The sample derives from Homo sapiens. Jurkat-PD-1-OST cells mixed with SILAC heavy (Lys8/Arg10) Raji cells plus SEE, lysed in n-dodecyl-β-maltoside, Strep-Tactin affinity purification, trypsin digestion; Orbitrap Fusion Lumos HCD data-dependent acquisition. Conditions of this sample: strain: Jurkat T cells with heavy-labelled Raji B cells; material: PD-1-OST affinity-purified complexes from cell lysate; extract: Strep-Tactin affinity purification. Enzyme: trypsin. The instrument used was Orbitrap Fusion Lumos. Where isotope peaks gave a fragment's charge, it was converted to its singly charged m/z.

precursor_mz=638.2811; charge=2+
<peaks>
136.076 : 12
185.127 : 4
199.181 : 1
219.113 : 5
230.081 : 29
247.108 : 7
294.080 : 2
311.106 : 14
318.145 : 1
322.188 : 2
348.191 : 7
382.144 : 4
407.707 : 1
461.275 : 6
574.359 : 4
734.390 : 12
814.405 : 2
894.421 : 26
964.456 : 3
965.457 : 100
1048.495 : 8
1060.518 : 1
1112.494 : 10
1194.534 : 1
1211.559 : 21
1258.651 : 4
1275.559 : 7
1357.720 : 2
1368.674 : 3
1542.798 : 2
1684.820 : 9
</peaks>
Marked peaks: {"imm Y": 136.076, "y1": 185.127, "b2-CH4SO": 247.108, "b2": 311.106, "b3-CH4SO": 318.145, "y2": 348.191, "b3": 382.144, "y3": 461.275, "y4": 574.359, "y5": 734.390, "y6": 894.421, "y7": 965.457, "y8-CH4SO": 1048.495, "y8": 1112.494, "precursor": 1275.559}
Peptide matches:
1. YM(+15.99)AC(+57.02)C(+57.02)LLYR(+10.01)	very high
Chemical formula: C48[13C]6H84N10[15N]4O15S3
Monoisotopic mass: 1274.5485 Da
Precursor mass error: -0.7 ppm
Matched intensity: 72%
Bond coverage: 8 of 8
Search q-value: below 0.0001
Order taken from the database: none